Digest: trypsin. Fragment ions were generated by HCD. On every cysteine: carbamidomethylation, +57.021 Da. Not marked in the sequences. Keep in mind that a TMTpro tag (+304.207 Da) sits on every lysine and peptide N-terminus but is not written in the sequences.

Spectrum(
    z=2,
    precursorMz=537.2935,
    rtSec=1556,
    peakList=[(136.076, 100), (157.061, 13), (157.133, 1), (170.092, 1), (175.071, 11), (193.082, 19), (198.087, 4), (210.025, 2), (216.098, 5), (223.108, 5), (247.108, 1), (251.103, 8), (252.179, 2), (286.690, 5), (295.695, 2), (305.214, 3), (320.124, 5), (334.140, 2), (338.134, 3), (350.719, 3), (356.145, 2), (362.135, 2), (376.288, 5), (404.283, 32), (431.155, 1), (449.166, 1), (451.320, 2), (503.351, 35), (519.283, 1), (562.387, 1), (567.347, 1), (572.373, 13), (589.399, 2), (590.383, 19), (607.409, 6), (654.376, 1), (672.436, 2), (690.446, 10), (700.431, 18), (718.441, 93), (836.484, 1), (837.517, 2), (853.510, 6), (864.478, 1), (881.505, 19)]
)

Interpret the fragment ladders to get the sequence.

Precursor m/z 537.2935, charge 2+, neutral mass 1072.572 Da.

Beginning at a proton (1.007), read the b ions from the N-terminus:
b1 404.283: +403.276 = V with the terminal +304.21
b2 503.351: +99.068 = V
b3 590.383: +87.032 = S
b4 718.441: +128.058 = Q
b5 881.505: +163.064 = Y
What remains between the final b ion and the whole peptide (MH+, less water)? 174.06 = maybe S + S

These steps get as far as VVSQY[174.06], leaving the gaps open.

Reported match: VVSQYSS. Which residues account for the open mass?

- SS: calculated 174.064, observed 174.06
Whole peptide: calculated 1072.573 Da, measured 1072.572.

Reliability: 0.95
Identified fragments: immonium Y (136.076), y2-H2O (175.071), y2 (193.082), internal SQ-H2O (198.087), internal SQ (216.098), internal YS-CO (223.108), internal YS (251.103), intact tag (305.214), y3-H2O (338.134), y3 (356.145), a1 (376.288), b1 (404.283), b2 (503.351), a3 (562.387), b3-H2O (572.373), b3 (590.383), a4 (690.446), b4-H2O (700.431), b4 (718.441), a5 (853.510), b5-NH3 (864.478), b5 (881.505)